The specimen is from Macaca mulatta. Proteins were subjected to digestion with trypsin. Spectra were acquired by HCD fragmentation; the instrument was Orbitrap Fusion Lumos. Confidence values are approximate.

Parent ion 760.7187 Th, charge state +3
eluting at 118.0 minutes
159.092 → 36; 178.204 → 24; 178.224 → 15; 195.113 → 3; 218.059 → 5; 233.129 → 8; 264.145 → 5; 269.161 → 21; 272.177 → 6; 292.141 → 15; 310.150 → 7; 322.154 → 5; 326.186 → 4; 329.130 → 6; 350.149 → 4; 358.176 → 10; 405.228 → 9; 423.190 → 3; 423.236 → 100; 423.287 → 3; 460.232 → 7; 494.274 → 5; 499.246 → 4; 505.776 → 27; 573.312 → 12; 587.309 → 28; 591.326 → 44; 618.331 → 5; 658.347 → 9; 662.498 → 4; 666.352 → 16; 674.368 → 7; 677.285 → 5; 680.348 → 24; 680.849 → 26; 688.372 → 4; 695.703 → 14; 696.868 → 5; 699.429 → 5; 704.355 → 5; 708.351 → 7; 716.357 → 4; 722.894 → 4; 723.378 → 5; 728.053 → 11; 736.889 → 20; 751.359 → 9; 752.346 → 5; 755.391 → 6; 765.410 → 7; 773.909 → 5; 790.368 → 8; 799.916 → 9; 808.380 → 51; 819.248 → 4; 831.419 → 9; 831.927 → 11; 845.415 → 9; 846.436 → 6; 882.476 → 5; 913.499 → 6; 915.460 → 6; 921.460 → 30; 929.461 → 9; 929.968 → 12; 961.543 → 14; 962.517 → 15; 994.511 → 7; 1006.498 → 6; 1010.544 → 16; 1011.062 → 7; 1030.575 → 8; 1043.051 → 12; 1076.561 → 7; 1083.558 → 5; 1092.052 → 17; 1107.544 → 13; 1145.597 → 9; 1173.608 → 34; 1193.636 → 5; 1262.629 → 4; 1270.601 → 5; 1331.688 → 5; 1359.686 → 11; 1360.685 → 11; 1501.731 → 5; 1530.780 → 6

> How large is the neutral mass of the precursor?
2279.134 Da [(m/z − 1.00728) × 3].

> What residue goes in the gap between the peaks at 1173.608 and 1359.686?
The spacing comes out at 186.078. That corresponds to tryptophan (W), residue mass 186.079.

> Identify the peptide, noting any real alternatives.
PPYPRSIAQYWLGC(cam)PAPGHL, 99%

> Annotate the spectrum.
- immonium W, 159.092
- b2, 195.113
- GC(cam) internal, 218.059
- y2, 269.161
- PGH internal, 292.141
- YW-CO internal, 322.154
- y3, 326.186
- C(cam)PA internal, 329.130
- YW internal, 350.149
- b3, 358.176
- y4-H2O, 405.228
- y4, 423.236
- PAPGH internal, 460.232
- y5, 494.274
- b9++, 505.776
- b10++, 587.309
- y6, 591.326
- b11++, 680.348
- b11++ iso1, 680.849
- b12++, 736.889
- y7, 751.359
- y8, 808.380
- b14++, 845.415
- y9, 921.460
- b16++, 929.461
- b16++ iso1, 929.968
- b18++, 1006.498
- b9, 1010.544
- y19++, 1092.052
- y10, 1107.544
- b10, 1173.608
- y11, 1270.601
- a11, 1331.688
- b11, 1359.686
- b11 iso1, 1360.685